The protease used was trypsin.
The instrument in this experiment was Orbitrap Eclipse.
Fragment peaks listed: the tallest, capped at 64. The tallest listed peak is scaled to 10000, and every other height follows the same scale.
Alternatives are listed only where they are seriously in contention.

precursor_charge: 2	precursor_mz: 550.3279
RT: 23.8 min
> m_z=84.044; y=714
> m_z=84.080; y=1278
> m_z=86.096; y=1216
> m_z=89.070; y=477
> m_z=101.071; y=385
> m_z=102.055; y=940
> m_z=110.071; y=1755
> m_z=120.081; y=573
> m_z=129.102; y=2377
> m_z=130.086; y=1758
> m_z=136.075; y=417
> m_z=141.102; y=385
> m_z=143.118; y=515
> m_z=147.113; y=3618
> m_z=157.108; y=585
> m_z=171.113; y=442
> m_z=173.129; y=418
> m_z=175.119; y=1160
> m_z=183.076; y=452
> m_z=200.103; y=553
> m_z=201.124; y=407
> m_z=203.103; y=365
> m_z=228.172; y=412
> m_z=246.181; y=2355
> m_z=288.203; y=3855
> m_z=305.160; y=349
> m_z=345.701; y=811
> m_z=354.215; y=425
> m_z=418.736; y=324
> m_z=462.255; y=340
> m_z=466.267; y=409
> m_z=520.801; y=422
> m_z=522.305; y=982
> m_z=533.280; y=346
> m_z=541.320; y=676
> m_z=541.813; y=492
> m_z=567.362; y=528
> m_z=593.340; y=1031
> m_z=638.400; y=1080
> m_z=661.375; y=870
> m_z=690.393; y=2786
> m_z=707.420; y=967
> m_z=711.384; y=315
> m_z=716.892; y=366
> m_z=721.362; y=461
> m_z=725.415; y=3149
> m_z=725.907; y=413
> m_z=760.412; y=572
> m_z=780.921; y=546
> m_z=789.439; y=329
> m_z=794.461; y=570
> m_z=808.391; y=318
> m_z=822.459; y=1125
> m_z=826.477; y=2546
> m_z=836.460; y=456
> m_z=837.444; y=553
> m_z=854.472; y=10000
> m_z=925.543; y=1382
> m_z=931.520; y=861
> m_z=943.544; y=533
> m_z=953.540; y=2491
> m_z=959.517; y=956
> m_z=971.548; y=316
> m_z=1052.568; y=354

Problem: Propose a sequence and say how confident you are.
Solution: RPSILASEVK
ID confidence: almost certain, 99%

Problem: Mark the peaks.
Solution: 147.113 -> y1+, 246.181 -> y2+, 462.255 -> y4+, 943.544 -> y9+, 567.362 -> b5+, 638.400 -> b6+, 854.472 -> b8+, 953.540 -> b9+, 129.102 -> y1-H2O+, 130.086 -> y1-NH3+, 228.172 -> y2-H2O+, 707.420 -> b7-H2O+, 354.215 -> b7-H2O++, 836.460 -> b8-H2O+, 837.444 -> b8-NH3+, 418.736 -> b8-H2O++, 826.477 -> a8+, 925.543 -> a9+, 541.320 -> precursor-H2O++, 541.813 -> precursor-NH3++, 173.129 -> internal-SI-CO, 201.124 -> internal-SI, 84.044 -> imm E-H2O, 84.080 -> imm K-NH3, 86.096 -> imm L/I, 102.055 -> imm E

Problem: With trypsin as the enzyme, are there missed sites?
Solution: None were missed.

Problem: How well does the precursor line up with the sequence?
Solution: Since the calculated m/z is 550.3271, the error works out to +1.4 ppm.